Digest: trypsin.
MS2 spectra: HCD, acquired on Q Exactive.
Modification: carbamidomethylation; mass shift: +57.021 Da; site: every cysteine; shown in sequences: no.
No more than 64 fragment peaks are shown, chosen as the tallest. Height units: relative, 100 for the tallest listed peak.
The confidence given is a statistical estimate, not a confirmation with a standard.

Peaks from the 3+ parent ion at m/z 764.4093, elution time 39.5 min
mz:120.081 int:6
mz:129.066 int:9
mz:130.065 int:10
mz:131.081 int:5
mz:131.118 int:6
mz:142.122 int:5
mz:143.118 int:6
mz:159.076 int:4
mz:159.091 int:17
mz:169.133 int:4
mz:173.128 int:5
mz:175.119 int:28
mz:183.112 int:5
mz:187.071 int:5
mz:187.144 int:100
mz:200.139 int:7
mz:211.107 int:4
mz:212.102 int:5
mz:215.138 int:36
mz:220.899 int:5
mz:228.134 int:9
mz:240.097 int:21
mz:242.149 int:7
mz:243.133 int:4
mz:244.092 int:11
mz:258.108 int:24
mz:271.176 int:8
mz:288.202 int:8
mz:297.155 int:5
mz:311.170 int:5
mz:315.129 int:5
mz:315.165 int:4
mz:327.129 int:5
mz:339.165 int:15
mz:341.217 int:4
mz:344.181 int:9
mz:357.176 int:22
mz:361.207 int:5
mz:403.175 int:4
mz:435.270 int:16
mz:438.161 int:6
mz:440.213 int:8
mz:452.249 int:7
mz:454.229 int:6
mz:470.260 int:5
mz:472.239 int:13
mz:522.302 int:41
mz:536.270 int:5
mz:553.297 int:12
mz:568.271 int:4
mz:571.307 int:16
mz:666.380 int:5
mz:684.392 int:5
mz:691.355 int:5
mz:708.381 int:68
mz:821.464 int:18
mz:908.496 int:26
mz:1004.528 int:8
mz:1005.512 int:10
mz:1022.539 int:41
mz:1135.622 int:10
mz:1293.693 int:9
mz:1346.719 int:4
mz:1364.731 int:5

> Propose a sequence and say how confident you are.
TIEQVLQDAGTLNSIWSFLR (0.90)

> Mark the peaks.
120.081: immonium F; 129.066: AG internal; 131.081: GT-CO internal; 159.076: GT internal; 159.091: immonium W; 175.119: y1; 187.071: DA internal; 187.144: a2; 200.139: QV-CO internal; 215.138: b2; 228.134: QV internal; 240.097: EQ-H2O internal; 242.149: LQ internal; 243.133: IE internal; 244.092: QD internal; 258.108: EQ internal; 271.176: y2-NH3; 288.202: y2; 297.155: LNS-H2O internal; 315.129: QDA internal; 315.165: LNS internal; 339.165: EQV-H2O internal; 341.217: QVL internal; 344.181: b3; 357.176: EQV internal; 435.270: y3; 454.229: b4-H2O; 470.260: IEQV internal; 472.239: b4; 522.302: y4; 553.297: b5-H2O; 571.307: b5; 666.380: b6-H2O; 684.392: b6; 691.355: y5-NH3; 708.381: y5; 821.464: y6; 908.496: y7; 1004.528: y8-H2O; 1005.512: y8-NH3; 1022.539: y8; 1135.622: y9; 1293.693: y11; 1346.719: y12-H2O; 1364.731: y12

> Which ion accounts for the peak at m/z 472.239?
For m/z 472.239, the assignment is b4: the first 4 residues (TIEQ), charge 1+.

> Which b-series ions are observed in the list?
b2, b3, b4, b5 and b6.

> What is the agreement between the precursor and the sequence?
Theory gives m/z 764.4059; the error is then +4.5 ppm.

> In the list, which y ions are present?
y1, y2, y3, y4, y5, y6, y7, y8, y9, y11 and y12.